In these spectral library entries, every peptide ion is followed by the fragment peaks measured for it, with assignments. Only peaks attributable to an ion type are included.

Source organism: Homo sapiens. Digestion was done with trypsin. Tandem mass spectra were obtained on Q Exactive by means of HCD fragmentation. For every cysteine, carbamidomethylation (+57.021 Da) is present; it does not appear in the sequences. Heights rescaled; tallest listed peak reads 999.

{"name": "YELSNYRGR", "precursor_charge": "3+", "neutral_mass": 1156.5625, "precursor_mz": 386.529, "peaks": [[136.076, 999, "Y immonium"], [173.128, 42, "LS-28 internal"], [175.119, 133, "y_1"], [201.123, 38, "LS internal"], [232.141, 63, "y_2"], [265.118, 181, "a_2"], [276.157, 37, "y_4^2+"], [293.114, 48, "b_2"], [324.666, 23, "y_5-17^2+"], [333.179, 38, "y_5^2+"], [371.216, 26, "y_3-17"], [376.694, 165, "y_6^2+"], [424.231, 54, "y_7-18^2+"], [424.727, 38, "y_7-17^2+"], [433.236, 622, "y_7^2+"], [488.752, 197, "y_8-18^2+"], [497.758, 435, "y_8^2+"], [534.277, 50, "y_4-17"], [648.322, 57, "y_5-17"], [735.354, 149, "y_6-17"]]}
How sure: 99%

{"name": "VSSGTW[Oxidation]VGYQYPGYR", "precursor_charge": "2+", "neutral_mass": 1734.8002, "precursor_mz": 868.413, "peaks": [[136.076, 97, "Y immonium"], [159.092, 77, "W immonium"], [159.113, 54, "a_2"], [169.097, 61, "b_2-18"], [175.119, 219, "y_1"], [187.108, 82, "b_2"], [304.129, 54, "TW[Oxidation] internal"], [333.142, 66, "SSGT internal"], [349.151, 42, "GYQ internal"], [395.203, 36, "y_3"], [414.199, 75, "b_5-18"], [448.180, 48, "SGTW[Oxidation] internal"], [475.230, 135, "y_4-17"], [492.257, 502, "y_4"], [616.275, 77, "b_6-18"], [634.285, 70, "b_6"], [655.321, 231, "y_5"], [766.358, 36, "y_6-17"], [783.377, 155, "y_6"], [946.442, 139, "y_7"], [986.445, 41, "y_8-17"], [1003.464, 999, "y_8"], [1102.533, 350, "y_9"], [1304.608, 243, "y_10"], [1405.655, 41, "y_11"], [1462.673, 48, "y_12"], [1549.707, 53, "y_13"]]}
How sure: 90%

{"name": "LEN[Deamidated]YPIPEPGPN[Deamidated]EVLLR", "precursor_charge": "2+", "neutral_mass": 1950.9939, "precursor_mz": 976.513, "peaks": [[136.076, 248, "Y immonium"], [175.119, 163, "y_1"], [183.150, 264, "PI-28 internal"], [199.108, 35, "PE-28 internal"], [201.124, 135, "EV-28 internal"], [211.145, 168, "PI internal"], [215.140, 97, "a_2"], [227.103, 136, "PE internal"], [229.119, 40, "EV internal"], [243.135, 86, "b_2"], [358.162, 134, "b_3"], [376.151, 66, "N[Deamidated]YP internal"], [408.140, 28, "EN[Deamidated]Y internal"], [493.228, 118, "a_4"], [498.280, 246, "y_9^2+"], [521.225, 28, "b_4"], [611.327, 168, "y_11^2+"], [618.281, 42, "b_5"], [629.397, 72, "y_5"], [731.367, 79, "b_6"], [995.554, 436, "y_9"], [1221.648, 999, "y_11"], [1431.785, 336, "y_13"]]}
How sure: 99%

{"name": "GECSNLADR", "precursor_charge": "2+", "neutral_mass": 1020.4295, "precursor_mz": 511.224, "peaks": [[133.043, 792, "C(cam) immonium"], [159.077, 933, "a_2"], [175.119, 999, "y_1"], [187.072, 384, "b_2"], [290.147, 297, "y_2"], [347.103, 70, "b_3"], [361.183, 822, "y_3"], [362.113, 82, "CSN internal"], [474.267, 308, "y_4"], [571.282, 87, "y_5-17"], [588.311, 485, "y_5"], [658.322, 73, "y_6-17"], [675.345, 951, "y_6"], [818.355, 71, "y_7-17"], [835.373, 722, "y_7"]]}
How sure: 99%